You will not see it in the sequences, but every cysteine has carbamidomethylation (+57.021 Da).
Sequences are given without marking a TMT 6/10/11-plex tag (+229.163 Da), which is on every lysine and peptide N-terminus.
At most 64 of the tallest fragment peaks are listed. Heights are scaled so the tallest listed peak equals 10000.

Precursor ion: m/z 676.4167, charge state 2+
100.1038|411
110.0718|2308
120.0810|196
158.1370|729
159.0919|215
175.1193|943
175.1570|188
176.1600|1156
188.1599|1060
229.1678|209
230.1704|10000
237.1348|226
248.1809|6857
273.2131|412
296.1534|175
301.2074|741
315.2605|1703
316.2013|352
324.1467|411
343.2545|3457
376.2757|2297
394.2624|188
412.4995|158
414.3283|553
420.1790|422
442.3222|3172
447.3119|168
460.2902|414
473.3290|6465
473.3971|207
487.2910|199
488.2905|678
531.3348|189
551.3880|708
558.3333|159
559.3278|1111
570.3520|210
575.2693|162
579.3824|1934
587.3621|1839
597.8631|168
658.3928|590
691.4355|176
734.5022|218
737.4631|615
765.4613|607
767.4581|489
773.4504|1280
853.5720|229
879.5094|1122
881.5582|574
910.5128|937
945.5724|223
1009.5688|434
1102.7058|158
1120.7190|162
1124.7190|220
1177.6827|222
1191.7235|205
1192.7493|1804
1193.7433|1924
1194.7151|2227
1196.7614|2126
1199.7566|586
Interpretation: LVHWNPK - 99%
Molecular formula: C59[13C]8H104N14[15N]2O13
Theoretical neutral mass: 1350.8178 Da
Error: +0.8 ppm
Explained intensity: 54%
Bonds covered: 6 of 6
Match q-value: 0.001
Organism: Homo sapiens
Termini: one end was not made by the enzyme
Order not fixed by the main ion series: none
What each peak is: 376.28 [y_1], 473.33 [y_2], 773.45 [y_4], 910.51 [y_5], 343.25 [b_1], 442.32 [b_2], 579.38 [b_3], 765.46 [b_4], 879.51 [b_5], 315.26 [a_1], 414.33 [a_2], 551.39 [a_3], 737.46 [a_4], 237.13 [VH internal], 296.15 [HW-CO internal], 324.15 [HW internal], 110.07 [immonium H], 159.09 [immonium W], 230.17 [tag ion]

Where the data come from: Sample species: Homo sapiens. Proteolytic enzyme: trypsin. Instrument and fragmentation method: Q Exactive, HCD.